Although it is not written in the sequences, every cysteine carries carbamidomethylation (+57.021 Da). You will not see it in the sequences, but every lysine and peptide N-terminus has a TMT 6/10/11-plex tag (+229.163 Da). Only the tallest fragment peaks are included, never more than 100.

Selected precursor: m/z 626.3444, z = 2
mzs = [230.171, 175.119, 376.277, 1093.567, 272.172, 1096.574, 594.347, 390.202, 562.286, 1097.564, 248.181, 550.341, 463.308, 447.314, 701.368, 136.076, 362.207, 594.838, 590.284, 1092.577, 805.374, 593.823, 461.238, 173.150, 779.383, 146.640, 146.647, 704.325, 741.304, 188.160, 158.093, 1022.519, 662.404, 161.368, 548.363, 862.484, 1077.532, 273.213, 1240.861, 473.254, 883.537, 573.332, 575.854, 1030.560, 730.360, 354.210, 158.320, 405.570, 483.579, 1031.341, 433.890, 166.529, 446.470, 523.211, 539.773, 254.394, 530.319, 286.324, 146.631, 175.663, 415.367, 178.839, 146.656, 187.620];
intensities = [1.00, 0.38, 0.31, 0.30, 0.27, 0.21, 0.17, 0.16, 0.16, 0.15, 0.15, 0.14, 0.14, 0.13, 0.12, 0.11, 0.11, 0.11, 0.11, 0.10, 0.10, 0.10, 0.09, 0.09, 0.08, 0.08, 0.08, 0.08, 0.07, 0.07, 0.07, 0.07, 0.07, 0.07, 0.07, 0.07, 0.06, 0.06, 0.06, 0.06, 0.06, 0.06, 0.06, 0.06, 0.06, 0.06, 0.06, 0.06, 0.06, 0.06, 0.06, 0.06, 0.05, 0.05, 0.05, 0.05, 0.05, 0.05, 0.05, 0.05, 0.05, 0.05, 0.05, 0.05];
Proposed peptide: CAENTAK (very high, 99%)
Calculated monoisotopic mass: 1250.6695 Da; Mass error: +3.8 ppm; Backbone bonds with an ion: 6 of 6; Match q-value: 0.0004; Species: Mus musculus; Observed mass: 1250.674 Da; Specificity: one end was not made by the enzyme; Order not fixed by the main ion series: none
Assignments: 230.171 (intact tag), 376.277 (y1), 390.202 (b1), 562.286 (a3), 447.314 (y2), 362.207 (a1), 590.284 (b3), 805.374 (b5), 461.238 (b2), 704.325 (b4), 662.404 (y4), 548.363 (y3), 862.484 (y6)

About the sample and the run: Biological source: Mus musculus. The sample: material: spinal cord, Triton X-100 insoluble fraction; extract: 0.5% Triton X-100 insoluble fraction. The digestion used trypsin. What were the spectra measured on? Orbitrap Fusion Lumos.